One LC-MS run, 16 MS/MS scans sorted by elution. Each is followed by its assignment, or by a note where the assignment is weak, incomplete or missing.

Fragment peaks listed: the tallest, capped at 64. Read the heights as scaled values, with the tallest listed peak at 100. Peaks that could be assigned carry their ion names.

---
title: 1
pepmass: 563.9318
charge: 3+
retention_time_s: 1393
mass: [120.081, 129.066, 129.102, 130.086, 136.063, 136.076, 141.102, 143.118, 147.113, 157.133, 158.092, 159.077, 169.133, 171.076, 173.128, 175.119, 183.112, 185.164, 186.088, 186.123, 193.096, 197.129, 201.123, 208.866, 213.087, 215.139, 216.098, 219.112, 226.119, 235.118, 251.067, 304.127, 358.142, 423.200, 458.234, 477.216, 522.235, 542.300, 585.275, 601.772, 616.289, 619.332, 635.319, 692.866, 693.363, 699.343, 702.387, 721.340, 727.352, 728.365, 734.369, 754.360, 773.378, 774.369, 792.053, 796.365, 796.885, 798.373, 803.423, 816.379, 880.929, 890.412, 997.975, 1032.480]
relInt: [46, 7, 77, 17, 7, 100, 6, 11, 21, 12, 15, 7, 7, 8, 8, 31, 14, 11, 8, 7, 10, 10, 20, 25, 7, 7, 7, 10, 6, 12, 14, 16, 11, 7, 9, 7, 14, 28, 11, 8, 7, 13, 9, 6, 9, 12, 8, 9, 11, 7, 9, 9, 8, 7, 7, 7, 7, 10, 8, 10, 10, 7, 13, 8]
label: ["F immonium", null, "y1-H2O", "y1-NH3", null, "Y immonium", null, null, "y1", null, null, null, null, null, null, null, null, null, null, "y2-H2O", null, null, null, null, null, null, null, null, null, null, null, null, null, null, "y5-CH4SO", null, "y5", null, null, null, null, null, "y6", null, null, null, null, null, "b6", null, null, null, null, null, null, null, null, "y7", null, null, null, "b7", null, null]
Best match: FQHSNIYYINGM[Oxidation]GK via the M+2 peak
Confidence in the match: likely, 70%
Next best: none
Measured neutral mass: 1688.774 Da (M+2 peak)

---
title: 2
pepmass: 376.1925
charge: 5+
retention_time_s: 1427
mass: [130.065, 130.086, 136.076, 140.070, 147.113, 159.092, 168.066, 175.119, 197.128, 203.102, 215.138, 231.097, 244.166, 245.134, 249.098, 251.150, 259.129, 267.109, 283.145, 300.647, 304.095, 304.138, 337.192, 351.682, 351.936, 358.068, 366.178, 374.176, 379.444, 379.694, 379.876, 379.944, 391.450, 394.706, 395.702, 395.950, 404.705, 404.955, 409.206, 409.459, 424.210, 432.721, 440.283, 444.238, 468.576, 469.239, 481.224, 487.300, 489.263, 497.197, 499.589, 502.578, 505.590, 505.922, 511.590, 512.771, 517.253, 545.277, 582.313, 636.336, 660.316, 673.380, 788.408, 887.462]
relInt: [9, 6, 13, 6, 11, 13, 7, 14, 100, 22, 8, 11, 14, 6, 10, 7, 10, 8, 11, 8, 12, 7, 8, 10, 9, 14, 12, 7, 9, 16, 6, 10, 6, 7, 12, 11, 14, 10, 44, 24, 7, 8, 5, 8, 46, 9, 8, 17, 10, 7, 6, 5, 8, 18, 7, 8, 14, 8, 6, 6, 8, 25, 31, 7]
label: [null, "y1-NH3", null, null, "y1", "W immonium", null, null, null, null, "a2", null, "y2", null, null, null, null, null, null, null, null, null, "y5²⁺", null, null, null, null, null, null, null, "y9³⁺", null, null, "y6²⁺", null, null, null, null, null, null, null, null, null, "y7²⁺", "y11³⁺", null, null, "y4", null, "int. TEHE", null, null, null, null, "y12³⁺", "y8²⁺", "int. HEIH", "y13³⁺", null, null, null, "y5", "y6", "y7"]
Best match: EITEHEIHVDWSRPK via the M+1 peak
Confidence in the match: near certain, 99%
Next best: none
Measured neutral mass: 1875.926 Da (M+1 peak) | Residues whose order the peaks leave open: E1-I2, H5-E6, S12-R13

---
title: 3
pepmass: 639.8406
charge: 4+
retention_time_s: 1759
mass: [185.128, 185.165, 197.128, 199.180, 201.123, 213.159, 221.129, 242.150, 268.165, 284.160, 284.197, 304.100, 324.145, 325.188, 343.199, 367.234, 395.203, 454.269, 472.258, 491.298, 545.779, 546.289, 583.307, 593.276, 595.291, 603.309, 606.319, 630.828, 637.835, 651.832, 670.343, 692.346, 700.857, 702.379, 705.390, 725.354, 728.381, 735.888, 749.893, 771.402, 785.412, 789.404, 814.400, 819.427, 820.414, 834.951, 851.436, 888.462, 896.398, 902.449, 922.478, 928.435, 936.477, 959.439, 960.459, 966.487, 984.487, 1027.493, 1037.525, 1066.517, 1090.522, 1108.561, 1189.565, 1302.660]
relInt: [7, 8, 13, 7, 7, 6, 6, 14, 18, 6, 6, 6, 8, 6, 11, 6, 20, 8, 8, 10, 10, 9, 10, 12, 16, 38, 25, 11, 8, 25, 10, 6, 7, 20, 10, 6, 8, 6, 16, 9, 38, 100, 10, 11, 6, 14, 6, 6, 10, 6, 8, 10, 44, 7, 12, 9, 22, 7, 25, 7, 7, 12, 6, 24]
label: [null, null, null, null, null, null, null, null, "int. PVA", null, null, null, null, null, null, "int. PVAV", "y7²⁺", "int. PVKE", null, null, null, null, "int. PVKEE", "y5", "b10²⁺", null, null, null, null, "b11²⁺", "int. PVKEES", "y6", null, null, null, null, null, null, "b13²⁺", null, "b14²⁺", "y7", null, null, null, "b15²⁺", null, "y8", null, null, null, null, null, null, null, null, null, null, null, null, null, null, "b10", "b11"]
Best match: VSDYVLHHTHIPVAVVPVKEEST
Confidence in the match: very likely, 90%
Next best: none
Measured neutral mass: 2555.333 Da | Residues whose order the peaks leave open: V1-H10, P12-V13, K19-T23

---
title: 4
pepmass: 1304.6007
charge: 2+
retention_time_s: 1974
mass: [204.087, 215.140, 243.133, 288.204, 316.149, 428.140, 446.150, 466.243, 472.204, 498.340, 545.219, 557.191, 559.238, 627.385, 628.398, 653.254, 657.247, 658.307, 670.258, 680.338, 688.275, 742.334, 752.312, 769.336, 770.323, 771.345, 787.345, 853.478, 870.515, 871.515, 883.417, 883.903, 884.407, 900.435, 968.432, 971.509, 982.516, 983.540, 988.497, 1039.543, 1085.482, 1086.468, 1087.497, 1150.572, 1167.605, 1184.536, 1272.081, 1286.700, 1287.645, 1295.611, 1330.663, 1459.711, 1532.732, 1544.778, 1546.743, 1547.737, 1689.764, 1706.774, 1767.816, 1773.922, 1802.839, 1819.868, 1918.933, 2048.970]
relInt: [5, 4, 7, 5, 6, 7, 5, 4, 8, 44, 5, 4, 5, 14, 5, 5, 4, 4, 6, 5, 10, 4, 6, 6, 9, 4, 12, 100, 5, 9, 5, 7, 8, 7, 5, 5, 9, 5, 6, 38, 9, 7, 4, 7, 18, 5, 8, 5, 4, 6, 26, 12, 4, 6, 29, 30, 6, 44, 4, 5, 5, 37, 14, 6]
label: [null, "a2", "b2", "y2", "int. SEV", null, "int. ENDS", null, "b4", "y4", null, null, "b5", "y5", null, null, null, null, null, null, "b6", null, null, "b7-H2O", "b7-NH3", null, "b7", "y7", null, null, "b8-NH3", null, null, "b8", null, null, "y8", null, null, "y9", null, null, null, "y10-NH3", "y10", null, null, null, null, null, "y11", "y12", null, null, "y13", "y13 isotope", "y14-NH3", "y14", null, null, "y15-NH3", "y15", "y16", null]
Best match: LENDSEVLC[Carbamidomethyl]SEYQGEPEEPIIR via the M+2 peak
Confidence in the match: near certain, 99%
Next best: none
Measured neutral mass: 2607.187 Da (M+2 peak) | Residues whose order the peaks leave open: L1-E2, N3-D4, P16-E17, P19-I20, I21-R22

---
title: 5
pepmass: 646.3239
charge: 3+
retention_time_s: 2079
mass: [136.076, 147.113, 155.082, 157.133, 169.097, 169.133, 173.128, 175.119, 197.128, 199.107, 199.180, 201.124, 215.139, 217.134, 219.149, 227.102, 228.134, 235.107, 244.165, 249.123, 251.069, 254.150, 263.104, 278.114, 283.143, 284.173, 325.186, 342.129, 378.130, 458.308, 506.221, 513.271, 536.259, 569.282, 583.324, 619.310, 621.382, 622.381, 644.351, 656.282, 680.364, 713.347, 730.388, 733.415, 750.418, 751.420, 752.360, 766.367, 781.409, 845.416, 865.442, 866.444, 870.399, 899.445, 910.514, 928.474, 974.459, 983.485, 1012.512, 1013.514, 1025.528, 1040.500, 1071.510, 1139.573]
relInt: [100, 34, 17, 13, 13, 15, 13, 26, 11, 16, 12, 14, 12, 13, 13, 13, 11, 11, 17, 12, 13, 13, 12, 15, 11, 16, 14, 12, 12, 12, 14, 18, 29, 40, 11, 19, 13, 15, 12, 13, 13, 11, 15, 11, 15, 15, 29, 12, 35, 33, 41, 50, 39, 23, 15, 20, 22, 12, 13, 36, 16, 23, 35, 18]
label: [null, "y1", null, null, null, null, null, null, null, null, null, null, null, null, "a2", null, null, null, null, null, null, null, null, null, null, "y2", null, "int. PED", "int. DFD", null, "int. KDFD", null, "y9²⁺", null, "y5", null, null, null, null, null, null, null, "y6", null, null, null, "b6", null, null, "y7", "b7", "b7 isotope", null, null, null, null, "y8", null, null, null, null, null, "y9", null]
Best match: VFKDFDIPEDFEGIHK via the M+1 peak
Confidence in the match: near certain, 99%
Next best: none
Measured neutral mass: 1935.950 Da (M+1 peak) | Residues whose order the peaks leave open: V1-D6, E12-I14

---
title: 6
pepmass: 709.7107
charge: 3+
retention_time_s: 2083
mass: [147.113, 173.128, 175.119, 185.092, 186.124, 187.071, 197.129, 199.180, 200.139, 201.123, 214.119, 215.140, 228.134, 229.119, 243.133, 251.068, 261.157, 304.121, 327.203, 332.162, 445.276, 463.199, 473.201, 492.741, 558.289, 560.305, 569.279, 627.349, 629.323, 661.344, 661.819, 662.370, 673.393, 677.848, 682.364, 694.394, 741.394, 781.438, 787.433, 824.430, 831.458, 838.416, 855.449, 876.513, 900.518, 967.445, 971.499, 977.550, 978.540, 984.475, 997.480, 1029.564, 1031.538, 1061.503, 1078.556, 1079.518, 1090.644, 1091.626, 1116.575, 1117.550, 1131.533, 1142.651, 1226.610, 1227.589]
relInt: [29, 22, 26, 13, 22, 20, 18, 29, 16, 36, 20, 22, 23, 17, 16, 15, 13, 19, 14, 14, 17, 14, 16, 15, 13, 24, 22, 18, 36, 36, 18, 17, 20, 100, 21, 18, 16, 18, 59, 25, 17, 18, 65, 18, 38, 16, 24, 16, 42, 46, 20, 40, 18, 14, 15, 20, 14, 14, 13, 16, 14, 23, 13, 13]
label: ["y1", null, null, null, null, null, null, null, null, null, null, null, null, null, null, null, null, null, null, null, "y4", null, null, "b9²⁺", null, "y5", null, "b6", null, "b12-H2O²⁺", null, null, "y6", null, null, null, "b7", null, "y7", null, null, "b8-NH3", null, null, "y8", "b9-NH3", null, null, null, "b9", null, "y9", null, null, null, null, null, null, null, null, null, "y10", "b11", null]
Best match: KNLEAANNELEINLDNALK via the M+1 peak
Confidence in the match: near certain, 99%
Next best: none
Measured neutral mass: 2126.110 Da (M+1 peak) | Residues whose order the peaks leave open: K1-A6, N8-E9, N16-L18

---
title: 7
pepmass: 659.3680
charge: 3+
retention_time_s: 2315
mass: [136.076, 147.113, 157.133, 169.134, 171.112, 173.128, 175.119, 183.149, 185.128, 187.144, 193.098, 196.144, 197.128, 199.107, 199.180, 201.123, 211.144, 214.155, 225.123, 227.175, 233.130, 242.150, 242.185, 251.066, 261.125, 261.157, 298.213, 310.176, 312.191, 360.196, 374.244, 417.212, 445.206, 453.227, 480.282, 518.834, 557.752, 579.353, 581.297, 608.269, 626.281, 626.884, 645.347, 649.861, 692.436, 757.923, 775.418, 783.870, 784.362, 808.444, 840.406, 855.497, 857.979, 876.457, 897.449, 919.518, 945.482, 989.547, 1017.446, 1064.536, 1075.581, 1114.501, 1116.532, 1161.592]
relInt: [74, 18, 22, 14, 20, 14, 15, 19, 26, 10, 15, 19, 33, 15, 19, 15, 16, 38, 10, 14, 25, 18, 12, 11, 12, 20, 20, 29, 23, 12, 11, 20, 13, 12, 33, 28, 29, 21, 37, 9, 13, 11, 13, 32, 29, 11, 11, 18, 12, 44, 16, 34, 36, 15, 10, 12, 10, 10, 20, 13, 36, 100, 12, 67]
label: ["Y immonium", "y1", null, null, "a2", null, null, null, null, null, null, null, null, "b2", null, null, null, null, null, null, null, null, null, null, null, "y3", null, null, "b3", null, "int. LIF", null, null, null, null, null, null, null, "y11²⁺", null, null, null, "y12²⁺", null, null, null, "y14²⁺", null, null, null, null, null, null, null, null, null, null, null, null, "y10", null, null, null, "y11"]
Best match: TPLIFLKPPSSYLQQGGK via the M+2 peak
Confidence in the match: likely, 75%
Next best: M[Oxidation]LVTFDTDLRPLPVSVR via the M+1 peak (long shot, 5%)
Another sequence also explains some of the peaks.
Measured neutral mass: 1975.082 Da (M+2 peak)

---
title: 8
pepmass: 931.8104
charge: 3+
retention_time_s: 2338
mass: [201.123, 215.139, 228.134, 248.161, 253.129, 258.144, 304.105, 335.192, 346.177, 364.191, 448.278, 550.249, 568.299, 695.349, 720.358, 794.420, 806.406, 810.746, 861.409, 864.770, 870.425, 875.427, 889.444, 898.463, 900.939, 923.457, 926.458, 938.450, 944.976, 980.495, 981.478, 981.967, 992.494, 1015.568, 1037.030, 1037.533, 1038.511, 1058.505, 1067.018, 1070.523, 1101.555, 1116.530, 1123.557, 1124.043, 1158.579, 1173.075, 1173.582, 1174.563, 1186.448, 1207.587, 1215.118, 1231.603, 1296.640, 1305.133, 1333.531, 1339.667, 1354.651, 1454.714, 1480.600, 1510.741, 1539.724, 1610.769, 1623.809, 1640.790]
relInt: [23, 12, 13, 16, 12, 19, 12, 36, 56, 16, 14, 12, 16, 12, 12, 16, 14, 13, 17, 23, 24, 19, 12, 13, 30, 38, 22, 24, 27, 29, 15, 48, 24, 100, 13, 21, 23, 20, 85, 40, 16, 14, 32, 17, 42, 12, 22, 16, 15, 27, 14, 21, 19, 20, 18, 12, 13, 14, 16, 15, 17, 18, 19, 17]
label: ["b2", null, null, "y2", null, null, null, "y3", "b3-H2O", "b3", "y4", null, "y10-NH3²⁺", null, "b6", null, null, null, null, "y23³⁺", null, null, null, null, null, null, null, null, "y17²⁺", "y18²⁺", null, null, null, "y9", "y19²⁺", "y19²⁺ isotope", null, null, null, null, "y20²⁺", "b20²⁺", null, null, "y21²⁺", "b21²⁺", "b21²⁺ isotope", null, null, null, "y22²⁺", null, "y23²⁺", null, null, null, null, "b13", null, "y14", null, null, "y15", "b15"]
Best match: VTYINELAHQLGDEGHPDIELISTK via the M+1 peak
Confidence in the match: near certain, 99%
Next best: none
Measured neutral mass: 2792.409 Da (M+1 peak) | Residues whose order the peaks leave open: V1-T2, H9-Q10, G12-D13, E14-G15, P17-E20, T24-K25

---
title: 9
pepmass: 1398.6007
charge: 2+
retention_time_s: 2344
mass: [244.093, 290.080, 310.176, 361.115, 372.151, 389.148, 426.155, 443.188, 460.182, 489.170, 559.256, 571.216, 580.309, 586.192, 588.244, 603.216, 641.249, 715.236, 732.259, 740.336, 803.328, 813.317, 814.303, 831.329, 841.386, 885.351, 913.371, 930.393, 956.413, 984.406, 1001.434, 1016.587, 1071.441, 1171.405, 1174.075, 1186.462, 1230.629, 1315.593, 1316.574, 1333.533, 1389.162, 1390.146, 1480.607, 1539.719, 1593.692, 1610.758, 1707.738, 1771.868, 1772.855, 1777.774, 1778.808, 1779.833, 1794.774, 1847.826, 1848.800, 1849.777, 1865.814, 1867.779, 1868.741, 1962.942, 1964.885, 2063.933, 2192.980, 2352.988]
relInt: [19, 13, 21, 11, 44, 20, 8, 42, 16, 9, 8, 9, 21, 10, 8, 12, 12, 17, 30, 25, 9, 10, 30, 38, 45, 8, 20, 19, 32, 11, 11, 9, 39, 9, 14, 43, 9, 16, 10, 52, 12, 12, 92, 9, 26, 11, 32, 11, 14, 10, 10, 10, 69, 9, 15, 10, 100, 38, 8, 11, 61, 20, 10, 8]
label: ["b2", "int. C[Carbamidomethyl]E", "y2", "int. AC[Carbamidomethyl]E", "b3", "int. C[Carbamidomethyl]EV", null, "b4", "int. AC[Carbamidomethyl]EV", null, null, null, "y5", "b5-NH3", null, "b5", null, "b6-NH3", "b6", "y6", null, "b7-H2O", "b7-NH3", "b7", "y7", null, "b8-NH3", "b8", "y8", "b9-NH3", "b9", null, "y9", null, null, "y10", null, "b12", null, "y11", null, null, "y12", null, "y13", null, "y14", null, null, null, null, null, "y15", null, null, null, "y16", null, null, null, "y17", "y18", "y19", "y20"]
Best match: NEQAC[Carbamidomethyl]EVVASNIFFDDDTC[Carbamidomethyl]GNVYK via the M+1 peak
Confidence in the match: near certain, 99%
Next best: none
Measured neutral mass: 2795.187 Da (M+1 peak) | Residues whose order the peaks leave open: N1-E2, G20-V22, Y23-K24

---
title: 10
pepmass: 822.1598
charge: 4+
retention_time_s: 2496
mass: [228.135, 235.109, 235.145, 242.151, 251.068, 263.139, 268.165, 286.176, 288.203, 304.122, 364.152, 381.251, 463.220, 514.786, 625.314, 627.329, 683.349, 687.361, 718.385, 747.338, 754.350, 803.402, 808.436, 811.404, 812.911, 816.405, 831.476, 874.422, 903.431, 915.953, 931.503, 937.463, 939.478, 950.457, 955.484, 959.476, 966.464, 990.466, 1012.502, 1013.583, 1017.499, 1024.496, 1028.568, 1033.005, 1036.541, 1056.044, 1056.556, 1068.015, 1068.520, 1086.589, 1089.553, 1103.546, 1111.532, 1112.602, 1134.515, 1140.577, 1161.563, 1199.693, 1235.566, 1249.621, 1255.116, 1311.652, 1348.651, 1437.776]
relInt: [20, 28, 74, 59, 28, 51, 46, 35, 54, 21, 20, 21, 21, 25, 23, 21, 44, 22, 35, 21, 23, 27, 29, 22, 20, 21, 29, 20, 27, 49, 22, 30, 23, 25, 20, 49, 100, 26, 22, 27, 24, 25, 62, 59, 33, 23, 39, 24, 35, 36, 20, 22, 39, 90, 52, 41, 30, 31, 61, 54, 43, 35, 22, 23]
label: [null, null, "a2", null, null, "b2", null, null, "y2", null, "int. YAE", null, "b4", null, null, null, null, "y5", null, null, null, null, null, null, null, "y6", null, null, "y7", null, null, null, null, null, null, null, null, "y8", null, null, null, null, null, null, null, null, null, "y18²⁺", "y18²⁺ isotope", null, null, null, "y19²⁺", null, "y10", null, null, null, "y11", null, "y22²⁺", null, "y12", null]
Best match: VYAELTVSTVSPEHYFLLTGSSSEFHDLR via the M+1 peak
Confidence in the match: very likely, 90%
Next best: none
Measured neutral mass: 3284.610 Da (M+1 peak) | Residues whose order the peaks leave open: V1-Y2, A3-E4, L5-V7, S8-V10, P12-L17, G20-S21, F25-D27, L28-R29

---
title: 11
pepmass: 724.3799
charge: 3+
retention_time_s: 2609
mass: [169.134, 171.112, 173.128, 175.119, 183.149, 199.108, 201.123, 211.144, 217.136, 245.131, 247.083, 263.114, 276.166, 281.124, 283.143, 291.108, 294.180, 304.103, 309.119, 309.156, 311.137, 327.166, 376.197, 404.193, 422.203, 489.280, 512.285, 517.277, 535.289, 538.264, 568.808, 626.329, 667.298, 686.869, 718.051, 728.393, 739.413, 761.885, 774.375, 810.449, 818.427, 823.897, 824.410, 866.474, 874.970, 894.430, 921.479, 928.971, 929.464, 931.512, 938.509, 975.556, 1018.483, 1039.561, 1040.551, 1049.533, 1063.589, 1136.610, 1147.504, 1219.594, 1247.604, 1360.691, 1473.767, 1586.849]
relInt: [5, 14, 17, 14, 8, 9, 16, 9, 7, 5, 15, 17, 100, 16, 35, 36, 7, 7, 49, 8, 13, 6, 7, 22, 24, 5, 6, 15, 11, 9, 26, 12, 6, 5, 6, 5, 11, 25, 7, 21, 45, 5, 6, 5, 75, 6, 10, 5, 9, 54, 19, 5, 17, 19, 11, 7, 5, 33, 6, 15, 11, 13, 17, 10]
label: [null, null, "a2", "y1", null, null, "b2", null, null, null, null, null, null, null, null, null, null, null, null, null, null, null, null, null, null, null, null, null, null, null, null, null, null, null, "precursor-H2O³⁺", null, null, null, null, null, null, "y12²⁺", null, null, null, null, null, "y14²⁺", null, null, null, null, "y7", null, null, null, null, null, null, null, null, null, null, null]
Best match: SILPLLEEKEPC[Carbamidomethyl]YIFYR via the M+1 peak
Confidence in the match: likely, 80%
Next best: none
Measured neutral mass: 2170.118 Da (M+1 peak)

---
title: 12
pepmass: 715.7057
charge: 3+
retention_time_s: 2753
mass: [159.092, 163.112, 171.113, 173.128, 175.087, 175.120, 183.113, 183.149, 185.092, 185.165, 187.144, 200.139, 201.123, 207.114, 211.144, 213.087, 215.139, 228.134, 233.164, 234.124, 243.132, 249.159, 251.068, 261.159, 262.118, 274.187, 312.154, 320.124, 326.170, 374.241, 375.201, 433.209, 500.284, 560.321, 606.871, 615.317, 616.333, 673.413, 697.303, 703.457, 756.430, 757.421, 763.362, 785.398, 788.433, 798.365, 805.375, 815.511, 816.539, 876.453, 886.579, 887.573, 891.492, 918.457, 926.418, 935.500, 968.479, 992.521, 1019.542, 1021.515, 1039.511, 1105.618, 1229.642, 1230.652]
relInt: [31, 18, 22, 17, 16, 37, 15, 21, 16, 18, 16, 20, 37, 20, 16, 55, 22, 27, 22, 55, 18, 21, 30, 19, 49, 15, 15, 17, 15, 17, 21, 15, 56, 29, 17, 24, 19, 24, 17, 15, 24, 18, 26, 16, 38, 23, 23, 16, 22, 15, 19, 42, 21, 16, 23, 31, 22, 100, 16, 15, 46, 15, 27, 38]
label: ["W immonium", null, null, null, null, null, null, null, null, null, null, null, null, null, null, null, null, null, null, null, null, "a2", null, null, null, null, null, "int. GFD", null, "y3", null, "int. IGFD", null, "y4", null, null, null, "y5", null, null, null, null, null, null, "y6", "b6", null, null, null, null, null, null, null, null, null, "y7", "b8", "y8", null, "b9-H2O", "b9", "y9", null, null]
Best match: LYKYDDIGAIGFDLWQVK via the M+1 peak
Confidence in the match: near certain, 99%
Next best: none
Measured neutral mass: 2144.095 Da (M+1 peak) | Residues whose order the peaks leave open: L1-D6, I7-G8, Q16-K18

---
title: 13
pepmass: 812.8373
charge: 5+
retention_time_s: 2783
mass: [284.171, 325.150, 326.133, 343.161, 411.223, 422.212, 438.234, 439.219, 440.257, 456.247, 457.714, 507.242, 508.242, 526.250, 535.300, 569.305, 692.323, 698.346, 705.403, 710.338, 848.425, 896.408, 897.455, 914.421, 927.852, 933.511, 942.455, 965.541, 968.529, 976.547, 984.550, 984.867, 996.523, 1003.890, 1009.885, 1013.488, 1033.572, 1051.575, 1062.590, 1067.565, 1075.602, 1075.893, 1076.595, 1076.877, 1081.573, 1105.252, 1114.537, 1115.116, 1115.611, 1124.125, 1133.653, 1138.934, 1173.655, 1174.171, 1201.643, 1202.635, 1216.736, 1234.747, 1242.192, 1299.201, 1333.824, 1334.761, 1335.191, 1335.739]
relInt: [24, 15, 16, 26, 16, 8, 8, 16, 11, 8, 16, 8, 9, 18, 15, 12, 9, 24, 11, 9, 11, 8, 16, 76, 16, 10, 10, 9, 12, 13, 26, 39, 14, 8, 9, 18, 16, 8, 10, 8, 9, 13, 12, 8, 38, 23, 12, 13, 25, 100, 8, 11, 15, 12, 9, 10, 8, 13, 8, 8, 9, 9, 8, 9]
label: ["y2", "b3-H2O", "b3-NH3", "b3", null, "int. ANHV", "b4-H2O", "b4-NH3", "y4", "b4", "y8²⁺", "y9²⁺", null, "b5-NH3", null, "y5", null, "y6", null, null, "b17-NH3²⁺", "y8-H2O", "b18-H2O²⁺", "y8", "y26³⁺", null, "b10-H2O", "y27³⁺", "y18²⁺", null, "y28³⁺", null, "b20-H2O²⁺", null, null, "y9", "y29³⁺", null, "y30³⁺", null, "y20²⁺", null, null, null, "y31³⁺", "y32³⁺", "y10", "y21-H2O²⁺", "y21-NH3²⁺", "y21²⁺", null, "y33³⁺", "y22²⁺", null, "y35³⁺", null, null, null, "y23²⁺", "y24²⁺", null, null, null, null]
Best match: QVDLSTTAGSFGILANHVPTLATLRPGLLTVTDEEGVHK via the M+2 peak
Confidence in the match: very likely, 95%
Next best: none
Measured neutral mass: 4059.150 Da (M+2 peak) | Residues whose order the peaks leave open: Q1-D3, S5-T6, L14-A15, T20-L21, A22-L29, T32-D33, G36-V37, H38-K39

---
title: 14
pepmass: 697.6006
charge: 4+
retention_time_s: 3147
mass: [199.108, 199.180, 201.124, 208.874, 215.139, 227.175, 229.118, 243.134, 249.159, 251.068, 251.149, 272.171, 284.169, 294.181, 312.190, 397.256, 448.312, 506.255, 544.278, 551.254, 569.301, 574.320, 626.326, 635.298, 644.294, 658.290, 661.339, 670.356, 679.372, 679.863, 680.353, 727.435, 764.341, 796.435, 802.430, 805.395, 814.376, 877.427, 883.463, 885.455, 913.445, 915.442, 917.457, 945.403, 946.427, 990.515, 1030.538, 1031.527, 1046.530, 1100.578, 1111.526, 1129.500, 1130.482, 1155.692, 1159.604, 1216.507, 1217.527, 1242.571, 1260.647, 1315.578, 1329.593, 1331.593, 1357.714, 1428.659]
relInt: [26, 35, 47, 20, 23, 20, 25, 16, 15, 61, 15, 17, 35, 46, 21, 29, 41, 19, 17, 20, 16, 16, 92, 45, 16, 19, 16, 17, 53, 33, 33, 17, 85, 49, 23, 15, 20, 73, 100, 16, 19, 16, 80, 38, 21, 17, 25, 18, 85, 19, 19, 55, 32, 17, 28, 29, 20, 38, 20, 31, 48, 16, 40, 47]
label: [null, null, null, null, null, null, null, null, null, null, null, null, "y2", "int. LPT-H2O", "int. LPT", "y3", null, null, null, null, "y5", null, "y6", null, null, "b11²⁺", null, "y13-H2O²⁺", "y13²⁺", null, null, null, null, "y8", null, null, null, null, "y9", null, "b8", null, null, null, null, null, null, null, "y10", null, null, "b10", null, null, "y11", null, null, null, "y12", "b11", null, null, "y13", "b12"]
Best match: VSMDLMHVTDWLPTLYSVAGGDIHK via the M+2 peak
Confidence in the match: near certain, 99%
Next best: none
Measured neutral mass: 2786.373 Da (M+2 peak) | Residues whose order the peaks leave open: V1-V8, T9-D10, V18-A19, G21-D22, H24-K25

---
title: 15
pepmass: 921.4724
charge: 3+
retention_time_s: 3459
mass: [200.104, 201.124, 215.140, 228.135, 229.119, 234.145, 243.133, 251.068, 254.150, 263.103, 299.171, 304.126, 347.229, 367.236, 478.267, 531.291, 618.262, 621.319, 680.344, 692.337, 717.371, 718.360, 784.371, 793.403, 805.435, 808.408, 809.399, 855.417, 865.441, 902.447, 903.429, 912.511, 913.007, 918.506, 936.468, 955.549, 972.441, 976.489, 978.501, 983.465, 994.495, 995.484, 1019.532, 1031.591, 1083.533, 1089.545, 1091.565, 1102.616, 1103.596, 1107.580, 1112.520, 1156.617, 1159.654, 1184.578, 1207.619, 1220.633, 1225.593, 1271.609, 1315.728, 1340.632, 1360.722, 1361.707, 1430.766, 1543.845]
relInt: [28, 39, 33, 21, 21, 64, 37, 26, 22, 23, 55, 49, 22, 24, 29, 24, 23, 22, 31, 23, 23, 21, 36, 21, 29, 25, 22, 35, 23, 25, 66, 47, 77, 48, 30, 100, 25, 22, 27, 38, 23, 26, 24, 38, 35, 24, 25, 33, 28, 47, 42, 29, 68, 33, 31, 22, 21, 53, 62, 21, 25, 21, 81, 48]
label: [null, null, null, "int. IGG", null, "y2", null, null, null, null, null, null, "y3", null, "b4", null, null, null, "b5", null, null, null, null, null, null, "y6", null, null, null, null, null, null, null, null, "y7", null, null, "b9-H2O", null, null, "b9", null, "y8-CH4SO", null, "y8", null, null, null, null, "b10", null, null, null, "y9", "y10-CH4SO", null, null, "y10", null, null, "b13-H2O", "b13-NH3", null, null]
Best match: KYSVW[Oxidation]IGGSILASLSTFQQM[Oxidation]WISK
Confidence in the match: long shot, 30%
Next best: none
Measured neutral mass: 2761.395 Da

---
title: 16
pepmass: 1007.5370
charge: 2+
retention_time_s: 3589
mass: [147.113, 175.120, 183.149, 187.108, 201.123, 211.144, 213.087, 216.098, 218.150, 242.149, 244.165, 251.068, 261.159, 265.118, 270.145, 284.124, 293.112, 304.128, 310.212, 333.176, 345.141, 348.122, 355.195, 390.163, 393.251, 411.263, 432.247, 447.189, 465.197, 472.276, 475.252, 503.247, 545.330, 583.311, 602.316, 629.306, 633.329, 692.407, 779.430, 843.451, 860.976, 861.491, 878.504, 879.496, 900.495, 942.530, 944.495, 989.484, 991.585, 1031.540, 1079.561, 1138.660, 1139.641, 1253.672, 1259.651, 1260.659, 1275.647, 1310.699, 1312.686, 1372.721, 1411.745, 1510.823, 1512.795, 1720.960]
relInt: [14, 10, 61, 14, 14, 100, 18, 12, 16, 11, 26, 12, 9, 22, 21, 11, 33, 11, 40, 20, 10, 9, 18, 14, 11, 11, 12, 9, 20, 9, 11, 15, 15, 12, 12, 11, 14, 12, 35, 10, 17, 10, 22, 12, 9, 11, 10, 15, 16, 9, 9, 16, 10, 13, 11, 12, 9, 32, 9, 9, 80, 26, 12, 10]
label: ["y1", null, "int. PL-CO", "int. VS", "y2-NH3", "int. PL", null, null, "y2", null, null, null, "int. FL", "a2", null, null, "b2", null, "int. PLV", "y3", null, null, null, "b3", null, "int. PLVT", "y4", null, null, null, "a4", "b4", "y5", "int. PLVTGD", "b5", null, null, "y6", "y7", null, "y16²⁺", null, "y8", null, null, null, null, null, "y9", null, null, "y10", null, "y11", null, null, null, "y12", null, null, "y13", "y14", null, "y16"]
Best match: YEPLVTGDFLVSFLVDAK via the M+1 peak
Confidence in the match: near certain, 99%
Next best: none
Measured neutral mass: 2013.059 Da (M+1 peak) | Residues whose order the peaks leave open: Y1-E2

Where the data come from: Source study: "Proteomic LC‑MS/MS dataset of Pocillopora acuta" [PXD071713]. Organism of origin: Pocillopora acuta. The sample was digested using trypsin. Spectra were acquired by HCD fragmentation; the instrument was Q Exactive HF.